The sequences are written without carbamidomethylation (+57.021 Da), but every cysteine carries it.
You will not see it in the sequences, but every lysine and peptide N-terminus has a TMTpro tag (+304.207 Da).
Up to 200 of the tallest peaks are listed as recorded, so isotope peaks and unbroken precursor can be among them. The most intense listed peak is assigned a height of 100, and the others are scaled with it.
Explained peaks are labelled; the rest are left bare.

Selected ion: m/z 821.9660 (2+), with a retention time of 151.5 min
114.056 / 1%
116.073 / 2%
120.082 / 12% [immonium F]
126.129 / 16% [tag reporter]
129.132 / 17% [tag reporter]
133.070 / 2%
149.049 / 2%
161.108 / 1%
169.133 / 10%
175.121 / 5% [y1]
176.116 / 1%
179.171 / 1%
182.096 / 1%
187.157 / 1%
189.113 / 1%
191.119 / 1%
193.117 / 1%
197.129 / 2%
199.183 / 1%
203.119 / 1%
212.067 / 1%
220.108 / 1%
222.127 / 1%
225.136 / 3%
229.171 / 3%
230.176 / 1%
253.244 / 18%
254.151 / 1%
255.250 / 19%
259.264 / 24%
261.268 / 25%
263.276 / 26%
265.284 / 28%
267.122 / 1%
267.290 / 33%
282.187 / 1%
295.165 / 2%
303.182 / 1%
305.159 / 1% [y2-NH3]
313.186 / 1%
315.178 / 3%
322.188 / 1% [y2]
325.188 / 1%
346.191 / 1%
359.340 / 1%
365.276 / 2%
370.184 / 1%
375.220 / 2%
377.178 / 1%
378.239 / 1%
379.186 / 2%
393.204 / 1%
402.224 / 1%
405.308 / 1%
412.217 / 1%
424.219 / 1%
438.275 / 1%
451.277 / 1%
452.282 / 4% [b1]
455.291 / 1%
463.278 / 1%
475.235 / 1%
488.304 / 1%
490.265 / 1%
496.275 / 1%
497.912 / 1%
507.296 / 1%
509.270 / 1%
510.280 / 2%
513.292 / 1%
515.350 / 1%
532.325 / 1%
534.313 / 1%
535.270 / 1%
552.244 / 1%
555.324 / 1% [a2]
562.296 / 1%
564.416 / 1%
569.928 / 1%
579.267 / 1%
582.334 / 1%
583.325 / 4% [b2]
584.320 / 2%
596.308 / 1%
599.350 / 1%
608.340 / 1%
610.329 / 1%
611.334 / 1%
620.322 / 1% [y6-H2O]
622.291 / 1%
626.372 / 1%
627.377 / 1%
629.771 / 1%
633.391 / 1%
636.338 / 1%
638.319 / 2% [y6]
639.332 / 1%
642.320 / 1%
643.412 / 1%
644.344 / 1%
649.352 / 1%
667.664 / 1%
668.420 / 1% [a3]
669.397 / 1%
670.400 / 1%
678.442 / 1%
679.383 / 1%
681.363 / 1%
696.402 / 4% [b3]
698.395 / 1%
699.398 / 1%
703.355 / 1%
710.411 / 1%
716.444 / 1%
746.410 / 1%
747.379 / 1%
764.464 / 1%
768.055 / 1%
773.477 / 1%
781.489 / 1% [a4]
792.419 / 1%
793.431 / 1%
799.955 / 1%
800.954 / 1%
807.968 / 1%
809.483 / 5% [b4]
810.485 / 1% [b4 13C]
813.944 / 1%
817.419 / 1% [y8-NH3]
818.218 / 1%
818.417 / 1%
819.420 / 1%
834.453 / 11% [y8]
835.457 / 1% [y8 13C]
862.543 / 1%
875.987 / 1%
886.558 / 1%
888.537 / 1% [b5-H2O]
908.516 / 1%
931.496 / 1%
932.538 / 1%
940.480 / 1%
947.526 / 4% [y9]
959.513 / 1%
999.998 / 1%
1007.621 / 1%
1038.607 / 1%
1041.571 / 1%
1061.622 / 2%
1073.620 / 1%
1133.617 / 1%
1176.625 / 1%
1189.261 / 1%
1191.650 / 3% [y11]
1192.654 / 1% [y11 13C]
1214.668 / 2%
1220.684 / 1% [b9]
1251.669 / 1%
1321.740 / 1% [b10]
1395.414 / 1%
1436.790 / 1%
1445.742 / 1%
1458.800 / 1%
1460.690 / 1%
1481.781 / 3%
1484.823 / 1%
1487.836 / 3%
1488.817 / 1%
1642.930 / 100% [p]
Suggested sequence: FMILPVGASTFR
Conf.: 0.90
PTMs: only the fixed ones
Formula: C71[13C]7H124N16[15N]2O18S
Backbone bonds with an ion: 8 of 11
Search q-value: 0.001
Order not shown by the fragments: P5-V6, G7-S9

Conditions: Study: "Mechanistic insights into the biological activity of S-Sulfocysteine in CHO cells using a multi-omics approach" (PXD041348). This one is from Cricetulus griseus. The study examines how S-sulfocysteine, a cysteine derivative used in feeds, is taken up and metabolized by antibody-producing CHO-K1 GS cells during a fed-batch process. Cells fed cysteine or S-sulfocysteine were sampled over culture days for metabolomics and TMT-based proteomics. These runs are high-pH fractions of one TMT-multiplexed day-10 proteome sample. The proteins had been digested by trypsin. Run on timsTOF Pro.